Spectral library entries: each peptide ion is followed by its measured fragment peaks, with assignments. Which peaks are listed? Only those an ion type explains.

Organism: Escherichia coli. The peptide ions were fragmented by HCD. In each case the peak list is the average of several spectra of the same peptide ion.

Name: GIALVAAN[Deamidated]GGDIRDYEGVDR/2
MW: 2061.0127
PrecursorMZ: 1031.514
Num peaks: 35
136.0749 4 Y immonium
171.1119 3 b2
175.1188 27 y1
201.1237 3 internal DI-CO
229.1173 3 internal DI
242.1496 8 b3
446.2348 10 y4
454.3015 4 b5
525.3385 3 b6
596.3791 3 b7
676.3143 100 y12(2+)
724.8200 3 y13-H2O(2+)
725.3187 3 y13-NH3(2+)
733.8282 13 y13(2+)
738.3394 15 y6
769.3497 2 y14(2+)
804.8663 2 y15(2+)
835.3663 2 y7-H2O
853.3578 3 y7
854.3905 2 y16(2+)
940.4710 4 b11
946.4531 2 y18(2+)
946.9679 2 y18(2+) M+1
1022.5098 10 prec-H2O(2+)
1104.5454 3 y9-H2O
1105.5354 3 y9-NH3
1122.5585 10 y9
1324.6866 9 b14
1351.6190 8 y12
1449.6309 3 y13-NH3
1466.6460 2 y13
1520.6528 3 y14-NH3
1591.7078 3 y15-NH3
1616.8002 4 b16
1887.9255 8 b19
Posterior probability: 0.99